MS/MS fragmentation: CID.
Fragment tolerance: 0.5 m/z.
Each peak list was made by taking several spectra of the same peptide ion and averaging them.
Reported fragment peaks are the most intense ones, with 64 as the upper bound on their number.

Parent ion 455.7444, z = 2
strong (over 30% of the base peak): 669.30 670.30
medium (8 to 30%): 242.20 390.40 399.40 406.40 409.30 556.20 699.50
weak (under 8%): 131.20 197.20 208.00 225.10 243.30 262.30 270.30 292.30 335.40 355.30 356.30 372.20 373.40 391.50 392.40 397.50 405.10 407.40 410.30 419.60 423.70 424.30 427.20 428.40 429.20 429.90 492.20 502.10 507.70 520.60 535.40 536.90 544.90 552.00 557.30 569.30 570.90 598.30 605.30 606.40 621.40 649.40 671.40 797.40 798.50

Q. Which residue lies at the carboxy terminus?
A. Arginine, symbol R.

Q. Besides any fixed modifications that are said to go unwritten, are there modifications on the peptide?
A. Yes, namely oxidation on M4.

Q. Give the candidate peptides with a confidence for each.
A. LQLM(+15.99)FSR - high

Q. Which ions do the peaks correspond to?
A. y2 262.30; y3 409.30; y4 556.20; y5 669.30; y6 797.40; y6++ 399.40; b2 242.20; b3 355.30; b4 502.10; y6-H2O++ 390.40; b2-NH3 225.10; y3 isotope 410.30; y4 isotope 557.30; y5 isotope 670.30; y6 isotope 798.50

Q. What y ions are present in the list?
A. y2, y3, y4, y5 and y6.